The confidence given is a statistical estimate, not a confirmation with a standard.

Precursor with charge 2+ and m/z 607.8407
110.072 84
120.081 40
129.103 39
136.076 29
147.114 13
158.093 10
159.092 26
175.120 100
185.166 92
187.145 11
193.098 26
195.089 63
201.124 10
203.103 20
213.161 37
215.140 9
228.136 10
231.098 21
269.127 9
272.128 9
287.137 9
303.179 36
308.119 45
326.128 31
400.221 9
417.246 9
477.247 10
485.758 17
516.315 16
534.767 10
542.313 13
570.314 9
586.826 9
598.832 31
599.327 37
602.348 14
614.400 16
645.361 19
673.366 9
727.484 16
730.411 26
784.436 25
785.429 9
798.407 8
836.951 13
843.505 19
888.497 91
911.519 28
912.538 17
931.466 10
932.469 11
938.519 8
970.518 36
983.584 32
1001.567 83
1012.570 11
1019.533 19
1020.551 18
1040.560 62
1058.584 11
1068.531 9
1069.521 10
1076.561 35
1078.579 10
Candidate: GGIWREVLER
Conf.: 99%
Monoisotopic mass: 1213.6568 Da | Mass error: +8.3 ppm | Bonds covered: 6 of 9 | Protein match: P-type Ca(2+) transporter (DEACI_0138, A0A8S0W547) | Position in protein: 448-457 | Observed mass: 1213.667 Da | Order not fixed by the main ion series: G1-I3, W4-R5
Matched peaks: y1 = 175.12; b9 = 1040.56; prec-NH3++ = 599.33; y7-NH3 = 970.52; prec-H2O++ = 598.83; b8 = 911.52; imm(W) = 159.09; y6-NH3 = 784.44; y5 = 645.36; y7-NH3++ = 485.76; y4 = 516.32; y8-NH3++ = 542.31; y1-NH3 = 158.09; b3 = 228.14; y2-NH3 = 287.14; b5 = 570.31; y3 = 417.25; y3-NH3 = 400.22
Probably mixed in: HGMPLFLDGAR/2 at m/z 607.32, with b2 = 195.09; y3 = 303.18; b3 = 326.13; y8 = 888.50; y9 = 1019.53; y10 = 1076.56

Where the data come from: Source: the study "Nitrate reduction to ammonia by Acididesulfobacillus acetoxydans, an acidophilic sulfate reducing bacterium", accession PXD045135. The sample originates from Acididesulfobacillus acetoxydans. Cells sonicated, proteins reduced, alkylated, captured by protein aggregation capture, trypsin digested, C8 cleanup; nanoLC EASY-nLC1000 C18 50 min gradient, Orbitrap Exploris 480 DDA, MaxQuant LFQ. Conditions of this sample: strain: DSM 29876; material: cells; medium: anoxic basal medium with glycerol and yeast extract; time: mid-exponential phase; treatment: nitrate as electron acceptor (20 mM nitrate). Peptides were generated by digestion with trypsin. Mass spectrometer: Orbitrap Exploris 480. Fragmentation method: HCD.